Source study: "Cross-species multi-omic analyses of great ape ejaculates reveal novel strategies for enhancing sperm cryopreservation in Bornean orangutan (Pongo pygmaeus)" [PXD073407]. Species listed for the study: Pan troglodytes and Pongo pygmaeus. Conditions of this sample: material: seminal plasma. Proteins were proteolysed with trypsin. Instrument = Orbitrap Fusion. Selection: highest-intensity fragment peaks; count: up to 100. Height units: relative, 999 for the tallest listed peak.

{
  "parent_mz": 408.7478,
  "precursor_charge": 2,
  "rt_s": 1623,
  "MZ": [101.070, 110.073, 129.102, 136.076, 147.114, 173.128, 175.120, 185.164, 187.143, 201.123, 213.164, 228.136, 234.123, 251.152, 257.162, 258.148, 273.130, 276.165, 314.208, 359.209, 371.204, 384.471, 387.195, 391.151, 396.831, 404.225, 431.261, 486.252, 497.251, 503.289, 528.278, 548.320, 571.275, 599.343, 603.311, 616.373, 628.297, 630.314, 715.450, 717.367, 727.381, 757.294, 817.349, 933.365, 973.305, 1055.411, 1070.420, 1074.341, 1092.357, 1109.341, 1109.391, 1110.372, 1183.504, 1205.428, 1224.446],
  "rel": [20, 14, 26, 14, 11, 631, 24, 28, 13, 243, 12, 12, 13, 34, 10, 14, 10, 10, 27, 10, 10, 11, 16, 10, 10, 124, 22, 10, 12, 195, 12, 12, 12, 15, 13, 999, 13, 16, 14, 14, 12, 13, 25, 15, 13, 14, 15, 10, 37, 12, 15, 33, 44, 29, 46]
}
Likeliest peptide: TVLVQTR
Confidence: high
Lower-ranked matches: none close
Monoisotopic mass: 815.4865 Da
Backbone bonds with an ion: 6 of 6
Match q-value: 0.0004
Neutral mass: 815.481 Da
Annotation:
y(1) 175.12
y(2) 276.17
y(3) 404.23
y(4) 503.29
y(5) 616.37
y(6) 715.45
b(2) 201.12
b(3) 314.21
y(3)-NH3 387.20
y(5)-NH3 599.34
a(2) 173.13
imm Q 101.07